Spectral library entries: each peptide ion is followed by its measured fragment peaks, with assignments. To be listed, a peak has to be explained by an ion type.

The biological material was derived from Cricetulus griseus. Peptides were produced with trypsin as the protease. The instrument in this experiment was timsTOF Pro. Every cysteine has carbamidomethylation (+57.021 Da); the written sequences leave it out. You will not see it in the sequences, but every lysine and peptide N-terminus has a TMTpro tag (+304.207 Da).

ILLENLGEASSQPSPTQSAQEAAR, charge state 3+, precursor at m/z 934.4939
101.072 36 imm Q
167.080 45 internal PS-H2O
185.093 28 internal PS
187.072 58 internal GE
317.195 68 y(3)
345.138 21 internal GEAS
418.299 34 b(1)
531.381 55 b(2)
574.289 42 y(5)
644.462 78 b(3)
645.330 21 y(6)
732.358 64 y(7)
773.508 149 b(4)
860.418 28 y(8)
870.530 23 b(5)-NH3
887.550 295 b(5)
1000.635 410 b(6)
1057.656 40 b(7)
1058.518 335 y(10)
1145.557 25 y(11)
1186.703 254 b(8)
1224.605 38 y(12)-H2O
1242.609 999 y(12)
1257.732 355 b(9)
1344.772 91 b(10)
1353.652 112 y(13)-NH3
1370.664 52 y(13)
1656.894 29 b(13)
Confidence in the match: firm, 99%

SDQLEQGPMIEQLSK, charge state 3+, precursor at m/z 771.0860
102.055 87 imm E
451.315 196 y(1)
507.267 197 b(2)
538.352 703 y(2)
635.334 495 b(3)
651.434 397 y(3)
748.414 504 b(4)
762.474 122 y(4)-NH3
779.496 278 y(4)
877.458 530 b(5)
908.537 518 y(5)
1005.517 371 b(6)
1062.538 999 b(7)
1141.578 119 b(8)-H2O
1159.582 120 b(8)
Confidence in the match: firm, 99%

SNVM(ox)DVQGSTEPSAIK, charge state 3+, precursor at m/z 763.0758
392.248 37 b(1)
451.319 248 y(1)
506.288 141 b(2)
564.402 235 y(2)
577.359 78 a(3)
605.354 506 b(3)
635.438 223 y(3)
688.392 52 b(4)-CH4SO
722.468 239 y(4)
752.389 241 b(4)
803.420 158 b(5)-CH4SO
819.523 999 y(5)
867.419 653 b(5)
902.488 102 b(6)-CH4SO
930.557 45 y(6)-H2O
938.489 64 a(6)
948.569 70 y(6)
966.484 364 b(6)
1030.547 37 b(7)-CH4SO
1049.610 40 y(7)
1087.564 46 b(8)-CH4SO
1094.538 108 b(7)
1151.570 228 b(8)
1193.672 40 y(9)
Confidence in the match: firm, 99%

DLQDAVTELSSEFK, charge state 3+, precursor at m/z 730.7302
120.081 256 imm F
315.130 41 internal QDA
420.242 142 b(1)
451.321 149 y(1)
533.326 189 b(2)
598.388 328 y(2)
661.382 219 b(3)
727.427 191 y(3)
776.411 999 b(4)
796.454 80 y(4)-H2O
814.459 200 y(4)
829.428 30 y(12) 2+
847.448 764 b(5)
901.497 245 y(5)
946.512 210 b(6)
996.567 30 y(6)-H2O
1029.565 203 b(7)-H2O
1158.604 29 b(8)-H2O
1176.605 83 b(8)
1226.646 32 y(8)-H2O
Confidence in the match: firm, 99%